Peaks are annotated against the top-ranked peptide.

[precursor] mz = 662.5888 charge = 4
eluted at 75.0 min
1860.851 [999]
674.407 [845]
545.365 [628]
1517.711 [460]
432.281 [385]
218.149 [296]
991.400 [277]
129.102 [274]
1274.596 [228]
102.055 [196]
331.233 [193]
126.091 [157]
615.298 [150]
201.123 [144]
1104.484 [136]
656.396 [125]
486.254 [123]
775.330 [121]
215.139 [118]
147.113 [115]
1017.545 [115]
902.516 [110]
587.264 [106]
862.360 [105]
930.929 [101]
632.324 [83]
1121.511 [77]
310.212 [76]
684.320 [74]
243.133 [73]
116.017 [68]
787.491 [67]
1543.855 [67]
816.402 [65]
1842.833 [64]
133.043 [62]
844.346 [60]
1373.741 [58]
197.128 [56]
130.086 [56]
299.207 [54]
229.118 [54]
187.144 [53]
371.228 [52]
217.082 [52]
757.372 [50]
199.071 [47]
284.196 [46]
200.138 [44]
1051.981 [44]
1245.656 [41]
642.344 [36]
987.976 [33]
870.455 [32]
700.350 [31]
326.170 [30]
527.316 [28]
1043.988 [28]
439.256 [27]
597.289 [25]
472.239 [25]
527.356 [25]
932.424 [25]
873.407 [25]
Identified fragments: imm(E) = 102.06; imm(K(ac)-NH3) = 126.09; y1-H2O = 129.10; y1-NH3 = 130.09; imm(C(cam)) = 133.04; y1 = 147.11; int LT-CO = 187.14; int LT-H2O = 197.13; int SE-H2O = 199.07; y2-H2O = 200.14; y2-NH3 = 201.12; int LT = 215.14; int SE = 217.08; y2 = 218.15; int DI = 229.12; int LE = 243.13; int LK(+42.01) = 284.20; int K(+42.01)K = 299.21; y3 = 331.23; b3 = 371.23; y4 = 432.28; int KDID = 472.24; b4 = 486.25; int LK(+42.01)KD = 527.32; y5-H2O = 527.36; y5 = 545.37; b5-H2O = 597.29; b5 = 615.30; y6-H2O = 656.40; y6 = 674.41; b6 = 775.33; y7 = 787.49; b7-H2O = 844.35; b7 = 862.36; b14(2+) = 873.41; y8 = 902.52; b15(2+) = 930.93; b8 = 991.40; y9 = 1017.55; b9 = 1104.48; y11 = 1245.66; b10 = 1274.60; y12 = 1373.74; b12 = 1517.71; y13 = 1543.86; b15-H2O = 1842.83; b15 = 1860.85
Possible identities:
1) KLEDEC(+57.02)SELK(+42.01)KDIDDLELTLAK 0.75
2) KLEDEC(+57.02)SELKK(+42.01)DIDDLELTLAK 0.20
Positional isomers that this scan does not fully resolve.
Observed mass: 2646.326 Da

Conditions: The specimen is from Mus musculus. The study asks how reduced PABPN1 levels cause muscle wasting by comparing proteome and acetylome of mouse muscles expressing shRNA against PABPN1 with control muscles. Acetylated peptides were enriched with anti-acetyl-lysine beads and analysed alongside total proteomes. Conditions of this sample: genotype: PABPN1 knockdown (shRNA); extract: acetyl-lysine peptide enrichment. enzyme=trypsin. The spectra were recorded on Q Exactive.